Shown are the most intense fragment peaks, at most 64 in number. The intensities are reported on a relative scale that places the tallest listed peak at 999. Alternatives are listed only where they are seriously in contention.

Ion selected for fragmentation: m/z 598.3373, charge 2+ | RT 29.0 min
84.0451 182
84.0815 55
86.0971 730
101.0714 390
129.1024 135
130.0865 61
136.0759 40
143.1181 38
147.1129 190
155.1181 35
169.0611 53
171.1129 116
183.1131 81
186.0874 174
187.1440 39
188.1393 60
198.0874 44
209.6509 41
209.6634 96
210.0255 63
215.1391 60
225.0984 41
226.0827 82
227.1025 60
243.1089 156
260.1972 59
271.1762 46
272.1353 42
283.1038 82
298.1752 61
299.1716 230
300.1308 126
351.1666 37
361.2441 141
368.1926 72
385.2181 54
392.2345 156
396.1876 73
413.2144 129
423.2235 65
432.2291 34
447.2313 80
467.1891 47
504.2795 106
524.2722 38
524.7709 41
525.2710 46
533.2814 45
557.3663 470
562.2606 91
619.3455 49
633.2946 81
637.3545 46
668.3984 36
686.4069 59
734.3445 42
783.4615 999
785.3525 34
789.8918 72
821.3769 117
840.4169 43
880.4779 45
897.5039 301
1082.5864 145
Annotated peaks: 783.4615 -> y7, 86.0971 -> immonium L/I, 557.3663 -> y5, 101.0714 -> immonium Q, 897.5039 -> y8, 299.1716 -> b3, 147.1129 -> y1, 84.0451 -> immonium E-H2O, 186.0874 -> internal GQ, 243.1089 -> internal QN, 392.2345 -> y7^2, 1082.5864 -> y10, 361.2441 -> y3, 129.1024 -> y1-H2O, 413.2144 -> b4, 300.1308 -> internal GQN, 171.1129 -> b2, 504.2795 -> y9-H2O^2, 396.1876 -> b4-NH3, 423.2235 -> internal PEPV, 130.0865 -> y1-NH3, 298.1752 -> internal PVT, 215.1391 -> internal TI, 227.1025 -> internal PE, 686.4069 -> y6, 260.1972 -> y2, 84.0815 -> immonium K-NH3, 385.2181 -> a4, 271.1762 -> a3, 637.3545 -> internal PEPVTI, 880.4779 -> y8-NH3, 533.2814 -> y10-NH3^2, 187.1440 -> internal TI-CO, 143.1181 -> a2, 524.2722 -> internal PEPVT, 668.3984 -> y6-H2O
Putative IDs:
1. IGQNPEPVTIK (0.99)
Modifications: none; Chemical formula: C53H90N14O17; Calculated mass: 1194.6608 Da; Mass error: -0.7 ppm; Matched intensity: 78%; Bonds covered: 9 of 10; From protein: Photosystem I reaction center subunit II (psaD, P19569); Taxon: Synechocystis sp.; Observed mass: 1194.660 Da; Residues whose order the peaks leave open: P7-V8

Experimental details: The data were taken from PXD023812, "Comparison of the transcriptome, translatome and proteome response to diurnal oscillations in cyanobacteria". In terms of species, the sample is from Synechocystis sp. PCC 6803 substr. GT-I. Conditions of this sample: strain: PCC 6803 substrain GT-I; material: cells; medium: BG-11; setting: turbidostat photobioreactor, artificial day-night light regime, 7% CO2. Cleavage enzyme: trypsin. Spectra were acquired by HCD fragmentation; the instrument was Q Exactive HF.